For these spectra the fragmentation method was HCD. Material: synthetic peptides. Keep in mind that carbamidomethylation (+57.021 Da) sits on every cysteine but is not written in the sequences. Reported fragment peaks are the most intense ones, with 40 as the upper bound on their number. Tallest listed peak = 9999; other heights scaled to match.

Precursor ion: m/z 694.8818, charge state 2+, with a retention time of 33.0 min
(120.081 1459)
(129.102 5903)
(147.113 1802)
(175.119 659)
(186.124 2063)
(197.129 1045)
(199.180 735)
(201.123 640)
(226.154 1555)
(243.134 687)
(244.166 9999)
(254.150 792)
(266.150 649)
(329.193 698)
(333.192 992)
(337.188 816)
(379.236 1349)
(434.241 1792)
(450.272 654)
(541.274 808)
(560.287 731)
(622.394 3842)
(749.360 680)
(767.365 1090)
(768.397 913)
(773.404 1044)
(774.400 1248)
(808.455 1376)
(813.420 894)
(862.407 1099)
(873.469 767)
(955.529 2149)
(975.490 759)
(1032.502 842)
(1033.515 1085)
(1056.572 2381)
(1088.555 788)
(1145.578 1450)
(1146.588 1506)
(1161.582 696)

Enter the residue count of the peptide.
Residues: 13.

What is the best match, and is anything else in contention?
FGKTFDAPPALPK
Chance of being right: 99%

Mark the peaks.
imm F = 120.08, y1-H2O = 129.10, y1 = 147.11, int(GK) = 186.12, y2-H2O = 226.15, y2 = 244.17, int(APP) = 266.15, b3 = 333.19, int(APPA) = 337.19, int(PPAL) = 379.24, b4 = 434.24, y6 = 622.39, b7-H2O = 749.36, b7 = 767.37, y8 = 808.46, y9 = 955.53, b10 = 1032.50, y10 = 1056.57

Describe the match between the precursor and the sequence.
Calc. m/z 694.8823, error -0.7 ppm.

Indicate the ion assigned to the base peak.
The ion y2 accounts for m/z 244.166: the last 2 residues (PK), charge 1+.